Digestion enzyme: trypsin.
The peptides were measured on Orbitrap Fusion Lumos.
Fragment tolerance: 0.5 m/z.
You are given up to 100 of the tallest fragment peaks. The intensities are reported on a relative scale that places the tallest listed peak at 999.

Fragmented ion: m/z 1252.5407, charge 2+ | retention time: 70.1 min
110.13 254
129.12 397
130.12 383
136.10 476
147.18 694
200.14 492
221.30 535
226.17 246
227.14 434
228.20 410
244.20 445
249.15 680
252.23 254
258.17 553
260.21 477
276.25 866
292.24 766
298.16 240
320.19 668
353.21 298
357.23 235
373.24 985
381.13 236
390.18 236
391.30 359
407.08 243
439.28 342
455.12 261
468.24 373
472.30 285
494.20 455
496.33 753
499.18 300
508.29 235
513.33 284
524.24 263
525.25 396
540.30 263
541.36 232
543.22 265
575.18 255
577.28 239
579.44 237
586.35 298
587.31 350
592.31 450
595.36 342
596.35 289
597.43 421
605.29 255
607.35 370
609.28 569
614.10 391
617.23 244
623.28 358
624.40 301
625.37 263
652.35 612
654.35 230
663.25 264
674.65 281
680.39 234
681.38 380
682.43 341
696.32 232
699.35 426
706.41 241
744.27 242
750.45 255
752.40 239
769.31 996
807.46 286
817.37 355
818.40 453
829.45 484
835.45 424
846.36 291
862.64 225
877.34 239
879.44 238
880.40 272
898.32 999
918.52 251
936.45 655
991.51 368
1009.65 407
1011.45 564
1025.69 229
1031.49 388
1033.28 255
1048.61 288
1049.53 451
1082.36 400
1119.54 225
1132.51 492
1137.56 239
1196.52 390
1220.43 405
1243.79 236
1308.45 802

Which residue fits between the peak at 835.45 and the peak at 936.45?
The difference is 101.00, which corresponds to threonine (T), residue mass 101.05.

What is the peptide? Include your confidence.
TFAYTNHTLM(+15.99)PEALEC(+57.02)W(+31.99)DEK
Estimated confidence: 90%

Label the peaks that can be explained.
110.13,imm. H
129.12,y1-18
136.10,imm. Y
147.18,y1
221.30,a2
249.15,b2
276.25,y2
292.24,a3
320.19,b3
391.30,y3
609.28,y4
680.39,b6-18
769.31,y5
807.46,a7
817.37,b7-18
818.40,b7-17
835.45,b7
880.40,y6-18
898.32,y6
918.52,b8-18
936.45,b8
1011.45,y7
1031.49,b9-18
1049.53,b9
1082.36,y8
1196.52,b10
1243.79,prec-18^2+
1308.45,y10

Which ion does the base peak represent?
The signal at m/z 898.32 corresponds to y6, namely the last 6 residues (ECWDEK), charge 1+.

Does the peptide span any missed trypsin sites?
It has none.